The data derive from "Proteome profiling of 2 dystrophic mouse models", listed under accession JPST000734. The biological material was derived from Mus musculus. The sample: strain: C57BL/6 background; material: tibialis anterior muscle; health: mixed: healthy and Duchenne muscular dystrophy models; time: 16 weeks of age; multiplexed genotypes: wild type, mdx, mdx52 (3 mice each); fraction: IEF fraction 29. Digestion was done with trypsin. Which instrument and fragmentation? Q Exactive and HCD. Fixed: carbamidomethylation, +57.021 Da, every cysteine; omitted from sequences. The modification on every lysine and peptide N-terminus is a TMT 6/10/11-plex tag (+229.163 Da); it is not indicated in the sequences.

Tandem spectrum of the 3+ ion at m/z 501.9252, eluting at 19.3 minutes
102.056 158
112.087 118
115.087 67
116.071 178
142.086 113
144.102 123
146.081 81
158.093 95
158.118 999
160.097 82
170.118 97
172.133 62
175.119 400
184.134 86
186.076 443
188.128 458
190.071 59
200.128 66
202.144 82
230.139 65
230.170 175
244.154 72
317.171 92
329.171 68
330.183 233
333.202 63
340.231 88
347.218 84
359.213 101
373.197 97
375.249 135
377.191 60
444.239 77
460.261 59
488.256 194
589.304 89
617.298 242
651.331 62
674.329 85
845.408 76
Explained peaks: 175.12 y1 +R; 330.18 y5^2; 444.24 y7^2 +LD; 359.21 b1 +E; 488.26 b2 +E; 617.30 b3 +E; 845.41 b5 +LD; 158.09 y1-NH3; 460.26 a2; 589.30 a3; 102.06 E immonium; 112.09 R-NH3 immonium; 230.17 tag ion
Match: EEELDRAQER
How sure: very high, 99%
Molecular formula: C58[13C]4H103N18[15N]O24
Specificity: one end was not made by the enzyme
Order taken from the database: L4-D5, R6-E9